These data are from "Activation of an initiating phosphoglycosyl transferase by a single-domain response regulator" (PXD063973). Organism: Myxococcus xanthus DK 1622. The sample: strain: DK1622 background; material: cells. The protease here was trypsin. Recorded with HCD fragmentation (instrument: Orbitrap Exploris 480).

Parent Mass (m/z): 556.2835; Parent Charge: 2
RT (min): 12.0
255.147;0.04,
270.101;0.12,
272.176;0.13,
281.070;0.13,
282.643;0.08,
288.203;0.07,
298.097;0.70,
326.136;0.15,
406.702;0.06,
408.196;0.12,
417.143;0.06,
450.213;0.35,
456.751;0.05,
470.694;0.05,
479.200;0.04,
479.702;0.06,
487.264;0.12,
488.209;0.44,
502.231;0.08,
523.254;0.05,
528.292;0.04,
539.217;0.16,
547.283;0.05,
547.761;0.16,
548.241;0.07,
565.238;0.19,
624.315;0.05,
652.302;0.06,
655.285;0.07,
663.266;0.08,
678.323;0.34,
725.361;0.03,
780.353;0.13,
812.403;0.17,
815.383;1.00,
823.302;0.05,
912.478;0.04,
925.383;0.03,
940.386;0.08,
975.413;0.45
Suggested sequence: WLSTHPTNR 90%
PTMs: none
Elemental formula: C49H74N16O14
Monoisotopic mass: 1110.5570 Da
Precursor mass error: -4.1 ppm
Matched intensity: 13%
Bonds covered: 4 of 8
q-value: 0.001
Organism: Myxococcus xanthus
Order not fixed by the main ion series: W1-L2, P6-R9
Ion assignments: a(2) = 272.18, y(7)^2 = 406.70, y(4) = 487.26, parent-18^2 = 547.28, parent-17^2 = 547.76, y(5) = 624.32, y(6) = 725.36, y(7) = 812.40